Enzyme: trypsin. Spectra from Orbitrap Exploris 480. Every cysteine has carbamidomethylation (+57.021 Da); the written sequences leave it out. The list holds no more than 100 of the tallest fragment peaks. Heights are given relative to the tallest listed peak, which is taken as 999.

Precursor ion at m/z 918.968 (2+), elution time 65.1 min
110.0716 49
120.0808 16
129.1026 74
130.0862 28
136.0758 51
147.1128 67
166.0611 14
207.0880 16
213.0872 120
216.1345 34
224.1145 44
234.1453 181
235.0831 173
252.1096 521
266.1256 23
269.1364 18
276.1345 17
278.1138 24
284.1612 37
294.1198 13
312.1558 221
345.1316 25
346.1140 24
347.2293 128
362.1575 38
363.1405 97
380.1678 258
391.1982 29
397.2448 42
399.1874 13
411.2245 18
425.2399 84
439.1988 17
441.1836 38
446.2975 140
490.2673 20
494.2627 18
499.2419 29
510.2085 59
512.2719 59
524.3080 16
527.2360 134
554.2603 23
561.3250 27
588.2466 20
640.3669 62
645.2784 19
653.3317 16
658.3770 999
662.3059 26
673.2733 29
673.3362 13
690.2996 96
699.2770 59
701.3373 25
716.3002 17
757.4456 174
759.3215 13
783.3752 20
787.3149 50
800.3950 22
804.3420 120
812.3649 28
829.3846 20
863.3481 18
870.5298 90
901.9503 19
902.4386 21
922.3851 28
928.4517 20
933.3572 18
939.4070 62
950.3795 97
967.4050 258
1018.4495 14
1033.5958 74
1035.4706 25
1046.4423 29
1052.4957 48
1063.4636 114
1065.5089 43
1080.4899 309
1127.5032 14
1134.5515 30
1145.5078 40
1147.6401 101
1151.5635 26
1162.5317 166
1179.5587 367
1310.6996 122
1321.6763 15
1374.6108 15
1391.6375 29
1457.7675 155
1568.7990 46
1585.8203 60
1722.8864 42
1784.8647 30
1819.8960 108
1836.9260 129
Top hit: NHQFYNYLVPDVLSK
Est. probability: 99%
Competing matches: none found
Modifications: none; Formula: C86H125N21O24; Calculated mass: 1835.9206 Da; Matched intensity: 87%; Backbone bonds with an ion: 14 of 14; Residues whose order the peaks leave open: none
Annotation: imm(H) (110.0716); imm(F) (120.0808); y1-H2O (129.1026); y1-NH3 (130.0862); imm(Y) (136.0758); y1 (147.1128); int. PD (213.0872); y2-H2O (216.1345); a2 (224.1145); y2 (234.1453); b2-NH3 (235.0831); b2 (252.1096); int. HQ (266.1256); int. QF (276.1345); int. YN (278.1138); int. VPD (312.1558); y3 (347.2293); b3-H2O (362.1575); b3-NH3 (363.1405); b3 (380.1678); int. NYL (391.1982); int. VPDV (411.2245); int. LVPD (425.2399); int. QFY (439.1988); y4 (446.2975); int. NYLV (490.2673); a4 (499.2419); b4-NH3 (510.2085); int. PDVLS (512.2719); b4 (527.2360); int. YNYL (554.2603); y5 (561.3250); int. FYNY (588.2466); y6-H2O (640.3669); y6 (658.3770); a5 (662.3059); b5-NH3 (673.2733); b5 (690.2996); y7 (757.4456); b6-NH3 (787.3149); b6 (804.3420); y8 (870.5298); a7 (939.4070); b7-NH3 (950.3795); b7 (967.4050); y9 (1033.5958); a8 (1052.4957); b8-NH3 (1063.4636); b8 (1080.4899); y10 (1147.6401); a9 (1151.5635); b9-NH3 (1162.5317); b9 (1179.5587); y11 (1310.6996); b11-NH3 (1374.6108); b11 (1391.6375); y12 (1457.7675); y13-NH3 (1568.7990); y13 (1585.8203); y14 (1722.8864); p (1836.9260)